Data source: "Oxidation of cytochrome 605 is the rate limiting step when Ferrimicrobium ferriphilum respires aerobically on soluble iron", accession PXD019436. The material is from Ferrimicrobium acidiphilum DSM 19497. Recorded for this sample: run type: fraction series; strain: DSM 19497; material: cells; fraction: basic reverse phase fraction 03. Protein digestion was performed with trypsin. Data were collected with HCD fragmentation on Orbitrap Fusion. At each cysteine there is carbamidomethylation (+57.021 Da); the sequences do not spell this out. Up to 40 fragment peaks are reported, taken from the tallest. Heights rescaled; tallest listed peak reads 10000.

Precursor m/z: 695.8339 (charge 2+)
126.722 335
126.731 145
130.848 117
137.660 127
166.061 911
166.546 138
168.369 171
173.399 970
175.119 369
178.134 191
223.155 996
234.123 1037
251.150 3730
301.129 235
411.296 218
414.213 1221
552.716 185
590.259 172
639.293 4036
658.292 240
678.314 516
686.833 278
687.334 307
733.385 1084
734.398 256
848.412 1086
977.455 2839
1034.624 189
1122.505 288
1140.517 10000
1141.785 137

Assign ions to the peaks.
y1 +R (175.119), y6 (733.385), y7 +D (848.412), y8 +E (977.455), y9 +Y (1140.517), y10(2+) +H (639.293), b2 +LH (251.150), b3 +Y (414.213), y9-H2O (1122.505), a2 (223.155), parent-H2O(2+) (686.833), internal HY (301.129), parent-H2O(2+)+i (687.334)

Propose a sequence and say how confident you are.
LHYEDSQTLER
How sure: confident

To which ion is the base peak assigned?
Ion y9 is the peak at m/z 1140.517: the last 9 residues (YEDSQTLER), charge 1+.

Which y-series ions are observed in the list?
y1, y6, y7, y8, y9 and y10.

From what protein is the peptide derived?
NADH-quinone oxidoreductase subunit 1 (nqo1, A0A0D8FWY3), residues 10 to 20.